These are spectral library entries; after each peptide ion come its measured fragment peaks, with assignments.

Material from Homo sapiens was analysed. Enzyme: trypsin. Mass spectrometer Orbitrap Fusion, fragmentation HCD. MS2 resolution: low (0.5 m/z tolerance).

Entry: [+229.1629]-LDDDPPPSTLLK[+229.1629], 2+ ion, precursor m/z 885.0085
173.18 5
175.21 5
186.19 4
230.23 42
231.26 6
248.22 6
315.29 6 a1
331.36 5
343.39 11 b1
360.24 4
361.28 4
376.40 27 y1
377.40 7 y1 M+1
458.40 13 b2
459.38 6 b2 M+1
473.47 5
476.38 3
489.39 16 y2
490.40 6 y2 M+1
492.63 4
493.35 5
496.50 4
501.47 4
572.43 4
573.43 28 b3
574.42 11 b3 M+1
575.41 4
602.55 8 y3
603.50 4 y3 M+1
609.44 3
616.45 11
617.46 4
670.45 8 b4-H2O
671.52 6
687.59 3
688.44 100 b4
689.48 66
703.64 6 y4
704.81 5
706.59 4
772.51 4
785.53 10 b5
786.55 6 b5 M+1
791.65 3
853.66 4
856.89 3
876.73 4
887.67 11 y6
888.72 12
923.64 3
924.69 7
925.69 5
926.78 5
927.75 7
966.87 4 y7-H2O
984.85 18 y7
985.80 26
1064.92 3
1081.87 42 y8
1082.85 76
1083.98 6
1197.89 4
1613.10 4
1615.02 3
P(correct): 0.99

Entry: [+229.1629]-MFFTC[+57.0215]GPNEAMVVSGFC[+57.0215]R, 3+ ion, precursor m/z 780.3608
158.01 6
159.09 8
175.15 13 y1
203.20 7
230.12 17
263.17 22
269.11 9
315.23 6
318.34 8 y2-NH3
341.24 10
343.23 9
361.27 7 b1
363.85 10
376.40 15
465.15 7
482.13 6 y3
508.33 14 b2
529.36 11
539.26 15 y4
592.59 6
609.34 6 y5-NH3
614.96 7
622.62 6
626.44 35 y5
627.47 16
642.55 11
648.67 8 b9-H2O++
655.42 22 b3
656.61 9 b3 M+1
657.66 33 b9++
658.61 6
693.21 6 b10++
725.49 44 y6
726.44 13 y6 M+1
738.48 6 b4-H2O
748.75 100
749.43 8 b11-H2O++
756.48 22 b4
807.50 8 y7-NH3
824.49 33 y7
825.62 15 y7 M+1
854.77 12
888.57 9 a5
898.54 6 b5-H2O
916.53 26 b5 or y16++
917.52 16
918.47 6
921.61 16
922.74 7
955.58 31 y8
956.59 19 y8 M+1
973.59 32 b6
974.53 20 b6 M+1
1020.72 10
1026.70 17 y9
1027.54 7 y9 M+1
1153.79 7
1155.62 7 y10
1156.77 6 y10 M+1
1184.77 6 b8
1269.70 6 y11
1297.78 7
1338.96 7
1384.85 7 b10
P(correct): 0.99

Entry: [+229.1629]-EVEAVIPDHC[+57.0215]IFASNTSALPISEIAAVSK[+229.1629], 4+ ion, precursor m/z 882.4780
183.17 18
211.16 12
230.24 18
280.17 10
298.24 12
330.29 7
359.28 8 b1
376.30 41 y1
377.31 10 y1 M+1
409.29 15
427.24 21
428.23 7
463.35 100 y2
464.31 23 y2 M+1
540.34 8
562.50 39 y3
563.61 13 y3 M+1
611.54 6
623.15 7
633.55 52 y4
634.50 17 y4 M+1
658.56 11 b4
682.66 10
689.22 9
690.67 23 b10++
691.52 7
695.15 8
701.67 12
704.54 57 y5
705.59 17 y5 M+1
747.16 19 b11++
748.07 7
757.50 36 b5
758.52 14 b5 M+1
817.68 16 y6
818.69 7 y6 M+1
820.76 25 b12++
821.62 11
856.23 34 b13++
857.28 14
870.63 48 b6
871.57 24 b6 M+1
890.80 16
900.08 21
947.83 7
956.87 14 b15++
957.67 6
998.84 12
1007.41 14 b16++
1032.95 9
1033.79 15 y8
1034.76 6 y8 M+1
1042.04 18
1042.80 16
1050.89 10 b17++
1077.51 42
1078.33 26
1086.43 25 b18++
1087.25 25
1129.71 6 y9-NH3
1143.03 42 b19++
1143.86 30
1243.97 16 y10
1244.90 14 y10 M+1
P(correct): 0.99

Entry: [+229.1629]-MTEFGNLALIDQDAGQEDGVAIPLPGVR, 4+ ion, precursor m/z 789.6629
175.18 5 y1
183.19 7
186.17 6
199.12 4
228.21 3
230.14 4
298.09 4
342.13 4
343.21 4
359.21 10
373.25 9
376.27 5
411.30 11 y4-NH3
412.19 4 y4-NH3 M+1
413.13 10
428.34 27 y4
455.46 10 b6++
483.57 4
500.34 4
511.85 13 b7++
512.58 6
514.19 5
526.10 4
539.48 3
547.29 19 y11++ or b8++
581.20 4
591.46 10 b3
616.51 4
621.51 5 y6-NH3
635.41 4
638.47 100 y6
639.42 29 y6 M+1
640.39 6
642.30 5
647.49 4
668.41 4
675.42 4
705.49 4
738.52 5 b4
751.70 15 y7
752.69 6 y7 M+1
754.03 7
758.75 4
795.48 12 b5
822.66 39 y8
823.66 10 y8 M+1
824.63 4
909.63 52 b6
910.61 25 b6 M+1
911.48 7
921.66 4 y9
978.74 5 y10
979.88 6
994.67 3 a7
1022.80 8 b7
1093.75 41 y11
1094.74 19 y11 M+1
1095.76 8
1122.66 4
1206.76 17 b9
1207.80 5 b9 M+1
1319.86 6 b10
1320.90 6 b10 M+1
1408.09 5
P(correct): 0.99

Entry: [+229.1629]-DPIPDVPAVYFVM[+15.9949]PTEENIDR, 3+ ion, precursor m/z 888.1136
169.06 32
175.13 25 y1
227.21 11
230.18 29
247.12 13
268.21 21
311.20 10
312.15 13
325.16 12
343.22 9
345.38 18 b1
376.35 28
377.18 11
422.30 16
433.79 11
447.40 10
458.20 11
473.38 11
475.50 9
482.56 15
517.70 17
555.42 36 b3
567.44 19
571.31 9
587.60 13
600.46 12
622.46 11
644.78 17
646.40 16 y5
654.34 13
671.59 13
676.42 10
699.31 10
717.51 9
767.55 55 b5
768.63 13 b5 M+1
800.59 36
801.48 13
866.61 83 b6
867.67 16 b6 M+1
876.38 11
927.63 14
954.64 17
955.58 12
956.71 11
973.63 100 y8
974.70 25 y8 M+1
1031.27 30
1034.65 27 b8
1039.88 12
1040.73 11
1056.69 18
1120.65 16 y9
1133.81 29 b9
1134.72 9 b9 M+1
1155.71 27
1156.71 13
1193.94 9
1194.84 11
1219.80 11 y10
1241.87 10
1302.73 13
1303.80 11
1465.91 15
P(correct): 0.99